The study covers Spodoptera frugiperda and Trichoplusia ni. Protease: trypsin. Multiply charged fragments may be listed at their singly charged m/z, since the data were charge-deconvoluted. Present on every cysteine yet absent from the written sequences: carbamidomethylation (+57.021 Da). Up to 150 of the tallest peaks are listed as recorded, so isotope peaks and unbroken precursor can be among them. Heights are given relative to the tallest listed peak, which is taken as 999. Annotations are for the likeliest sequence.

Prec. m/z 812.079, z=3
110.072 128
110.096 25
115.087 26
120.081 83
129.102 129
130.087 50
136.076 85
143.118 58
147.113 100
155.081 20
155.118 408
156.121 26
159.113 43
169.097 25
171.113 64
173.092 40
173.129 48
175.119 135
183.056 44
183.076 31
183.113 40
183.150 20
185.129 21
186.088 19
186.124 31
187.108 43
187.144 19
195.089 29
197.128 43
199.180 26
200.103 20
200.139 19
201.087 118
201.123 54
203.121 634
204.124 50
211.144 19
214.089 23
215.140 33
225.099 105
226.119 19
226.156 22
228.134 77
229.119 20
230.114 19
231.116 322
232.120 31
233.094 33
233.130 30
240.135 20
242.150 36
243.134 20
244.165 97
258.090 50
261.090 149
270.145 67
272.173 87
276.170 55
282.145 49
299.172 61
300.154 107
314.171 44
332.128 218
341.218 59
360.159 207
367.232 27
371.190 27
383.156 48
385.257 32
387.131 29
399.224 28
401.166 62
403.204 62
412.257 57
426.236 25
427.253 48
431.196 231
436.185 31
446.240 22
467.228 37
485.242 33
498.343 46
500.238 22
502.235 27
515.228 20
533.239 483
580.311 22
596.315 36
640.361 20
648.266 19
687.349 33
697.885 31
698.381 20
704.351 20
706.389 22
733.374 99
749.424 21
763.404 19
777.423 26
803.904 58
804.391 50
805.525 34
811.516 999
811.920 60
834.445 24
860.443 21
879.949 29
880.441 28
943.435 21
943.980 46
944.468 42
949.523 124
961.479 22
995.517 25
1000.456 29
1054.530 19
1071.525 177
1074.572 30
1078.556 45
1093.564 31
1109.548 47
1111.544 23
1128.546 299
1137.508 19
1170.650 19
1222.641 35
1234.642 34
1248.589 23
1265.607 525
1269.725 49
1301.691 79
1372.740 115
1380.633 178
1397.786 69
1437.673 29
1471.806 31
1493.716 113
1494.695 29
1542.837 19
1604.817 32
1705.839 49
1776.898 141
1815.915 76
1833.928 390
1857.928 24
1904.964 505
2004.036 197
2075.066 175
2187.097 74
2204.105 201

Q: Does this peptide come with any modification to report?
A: No, none to report.

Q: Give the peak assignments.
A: 147.113 (y1 +K), 436.185 (y3 +CE), 533.239 (y4 +P), 648.266 (y5 +D), 1071.525 (y9), 1128.546 (y10 +G), 1265.607 (y11 +H), 1380.633 (y12 +D), 1493.716 (y13 +L), 803.904 (y14++ +L), 860.443 (y15++ +L), 1776.898 (y16 +G), 1833.928 (y17 +G), 1904.964 (y18 +A), 2004.036 (y19 +V), 2075.066 (y20 +A), 2204.105 (y21 +E), 231.116 (b2 +VM), 360.159 (b3 +E), 431.196 (b4 +A), 129.102 (y1-H2O), 130.087 (y1-NH3), 515.228 (y4-H2O), 1248.589 (y11-NH3), 879.949 (y16-H2O++), 1815.915 (y17-H2O), 943.980 (y18-H2O++), 944.468 (y18-NH3++), 2187.097 (y21-NH3), 1093.564 (y21-H2O++), 203.121 (a2), 403.204 (a4), 143.118 (AV-CO internal), 155.081 (GP internal), 171.113 (AV internal), 173.092 (EA-CO internal), 183.076 (EA-H2O internal), 186.088 (AGG internal), 195.089 (HG internal), 201.087 (EA internal), 201.123 (LD-CO internal), 228.134 (VAG internal), 229.119 (LD internal), 233.094 (ME-CO internal), 242.150 (AVA internal), 258.090 (PC internal), 261.090 (ME internal), 282.145 (EAV-H2O internal), 299.172 (AVAG internal), 300.154 (EAV internal), 332.128 (MEA internal), 341.218 (GGLL internal), 371.190 (EAVA internal), 387.131 (PCE internal), 110.072 (immonium H), 204.124 (a2 M+1), 232.120 (b2 M+1)

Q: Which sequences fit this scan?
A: VMEAVAGGLLLDHGPGLRDPCEK - confident

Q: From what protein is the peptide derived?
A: Zinc finger RNA-binding protein isoform X1 (LOC118273929, A0A9R0ENL4, Spodoptera frugiperda), residues 811 to 833 (shared; other genes: 1).

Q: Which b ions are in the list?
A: b2, b3 and b4.